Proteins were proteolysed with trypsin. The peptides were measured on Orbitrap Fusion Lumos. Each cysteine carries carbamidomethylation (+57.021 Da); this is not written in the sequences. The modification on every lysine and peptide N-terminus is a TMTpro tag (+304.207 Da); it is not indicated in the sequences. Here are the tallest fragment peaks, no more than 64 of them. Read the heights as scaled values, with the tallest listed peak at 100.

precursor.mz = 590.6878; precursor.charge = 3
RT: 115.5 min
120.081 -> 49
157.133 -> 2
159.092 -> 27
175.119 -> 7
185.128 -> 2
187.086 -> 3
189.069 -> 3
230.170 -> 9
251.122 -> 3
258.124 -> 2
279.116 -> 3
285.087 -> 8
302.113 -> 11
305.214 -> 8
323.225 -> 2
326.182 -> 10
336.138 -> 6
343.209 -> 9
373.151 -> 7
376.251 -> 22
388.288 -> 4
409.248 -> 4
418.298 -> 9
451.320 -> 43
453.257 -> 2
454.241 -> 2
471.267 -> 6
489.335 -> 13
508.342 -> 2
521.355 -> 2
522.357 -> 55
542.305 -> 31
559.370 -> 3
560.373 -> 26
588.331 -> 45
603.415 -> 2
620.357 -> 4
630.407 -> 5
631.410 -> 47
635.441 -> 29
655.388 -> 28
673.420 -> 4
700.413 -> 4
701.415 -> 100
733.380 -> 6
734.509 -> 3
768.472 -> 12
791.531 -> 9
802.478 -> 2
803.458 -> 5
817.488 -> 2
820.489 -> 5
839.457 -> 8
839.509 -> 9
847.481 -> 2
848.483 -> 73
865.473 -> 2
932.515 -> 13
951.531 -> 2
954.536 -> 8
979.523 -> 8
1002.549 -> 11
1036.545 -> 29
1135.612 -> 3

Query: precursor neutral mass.
In daltons, 1769.042, from (m/z − 1.00728) × 3.

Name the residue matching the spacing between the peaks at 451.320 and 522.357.
Taking the difference yields 71.037, in agreement with alanine (A), residue mass 71.037.

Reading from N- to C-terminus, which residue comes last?
Residue: lysine (K).

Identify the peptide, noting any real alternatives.
APDIFMGVLAK (high, 99%)

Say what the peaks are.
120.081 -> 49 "imm. F"
157.133 -> 2 "internal LA-CO"
159.092 -> 27 "?"
175.119 -> 7 "?"
185.128 -> 2 "internal LA"
187.086 -> 3 "?"
189.069 -> 3 "internal MG"
230.170 -> 9 "?"
251.122 -> 3 "internal FM-CO"
258.124 -> 2 "?"
279.116 -> 3 "internal FM"
285.087 -> 8 "?"
302.113 -> 11 "?"
305.214 -> 8 "tag ion"
323.225 -> 2 "?"
326.182 -> 10 "?"
336.138 -> 6 "internal FMG"
343.209 -> 9 "?"
373.151 -> 7 "?"
376.251 -> 22 "b1"
388.288 -> 4 "?"
409.248 -> 4 "?"
418.298 -> 9 "?"
451.320 -> 43 "y1"
453.257 -> 2 "?"
454.241 -> 2 "?"
471.267 -> 6 "?"
489.335 -> 13 "?"
508.342 -> 2 "?"
521.355 -> 2 "?"
522.357 -> 55 "y2"
542.305 -> 31 "?"
559.370 -> 3 "?"
560.373 -> 26 "?"
588.331 -> 45 "b3"
603.415 -> 2 "?"
620.357 -> 4 "?"
630.407 -> 5 "?"
631.410 -> 47 "?"
635.441 -> 29 "y3"
655.388 -> 28 "?"
673.420 -> 4 "a4"
700.413 -> 4 "?"
701.415 -> 100 "b4"
733.380 -> 6 "?"
734.509 -> 3 "y4"
768.472 -> 12 "?"
791.531 -> 9 "y5"
802.478 -> 2 "?"
803.458 -> 5 "?"
817.488 -> 2 "?"
820.489 -> 5 "a5"
839.457 -> 8 "?"
839.509 -> 9 "?"
847.481 -> 2 "?"
848.483 -> 73 "b5"
865.473 -> 2 "?"
932.515 -> 13 "?"
951.531 -> 2 "a6"
954.536 -> 8 "?"
979.523 -> 8 "b6"
1002.549 -> 11 "?"
1036.545 -> 29 "b7"
1135.612 -> 3 "b8"
Apparently also in the isolation window: LAAAWDALIAQPAR (3+, m/z 591.01): 175.119 = y1, 343.209 = y3, 471.267 = y4, 489.335 = b2, 542.305 = y5, 560.373 = b3, 631.410 = b4, 655.388 = y6, 768.472 = y7, 817.488 = b5, 839.509 = y8, 932.515 = b6, 954.536 = y9